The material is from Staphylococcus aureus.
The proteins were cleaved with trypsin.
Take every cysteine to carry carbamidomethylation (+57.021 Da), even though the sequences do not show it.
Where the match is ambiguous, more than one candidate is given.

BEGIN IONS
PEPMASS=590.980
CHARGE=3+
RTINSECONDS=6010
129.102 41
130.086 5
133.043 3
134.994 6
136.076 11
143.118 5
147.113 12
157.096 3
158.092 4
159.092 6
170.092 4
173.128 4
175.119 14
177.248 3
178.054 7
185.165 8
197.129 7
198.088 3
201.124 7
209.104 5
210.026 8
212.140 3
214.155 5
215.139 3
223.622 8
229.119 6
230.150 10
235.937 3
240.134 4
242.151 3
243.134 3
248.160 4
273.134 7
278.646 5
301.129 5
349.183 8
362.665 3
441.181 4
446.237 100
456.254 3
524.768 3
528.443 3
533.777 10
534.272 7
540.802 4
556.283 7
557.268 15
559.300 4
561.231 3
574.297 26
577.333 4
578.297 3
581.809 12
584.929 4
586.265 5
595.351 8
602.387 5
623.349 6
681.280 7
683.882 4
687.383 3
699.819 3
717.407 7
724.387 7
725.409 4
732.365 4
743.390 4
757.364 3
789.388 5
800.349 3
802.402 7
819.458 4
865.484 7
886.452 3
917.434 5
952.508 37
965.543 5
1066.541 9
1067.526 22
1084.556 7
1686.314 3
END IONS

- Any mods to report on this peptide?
  No modification to report.

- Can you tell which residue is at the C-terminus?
  Arginine (R).

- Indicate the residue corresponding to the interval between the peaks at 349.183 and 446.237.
  It works out to 97.054, which fits proline (P) (residue mass 97.053).

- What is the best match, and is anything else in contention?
  1) QLEKIELDDIQPSSR (confidence 0.99)

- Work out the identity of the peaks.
  y1 (175.12); y3 (349.18); y4 (446.24); y4 2+ (223.62); y5 (574.30); y6 (687.38); y7 (802.40); y8 (917.43); b2 (242.15); b9 (1084.56); y1-NH3 (158.09); y5-H2O (556.28); y5-NH3 (557.27); y5-H2O 2+ (278.65); b5-NH3 (595.35); b6-NH3 (724.39); b8-NH3 (952.51); b9-H2O (1066.54); b9-NH3 (1067.53); b9-H2O 2+ (533.78); b9-NH3 2+ (534.27); a2 (214.16); internal LD-CO (201.12); internal LE-CO (215.14); internal LD (229.12); internal LE (243.13)

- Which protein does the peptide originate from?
  ABC transporter ATP-binding protein (yheS_1, A0A2S6DH91), residues 288 to 302; it is shared, with other genes numbering 8.

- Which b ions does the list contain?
  b2 and b9.

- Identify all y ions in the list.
  y1, y3, y4, y5, y6, y7 and y8.

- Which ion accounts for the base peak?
  That peak, m/z 446.237, is y4: the last 4 residues (PSSR), charge 1+.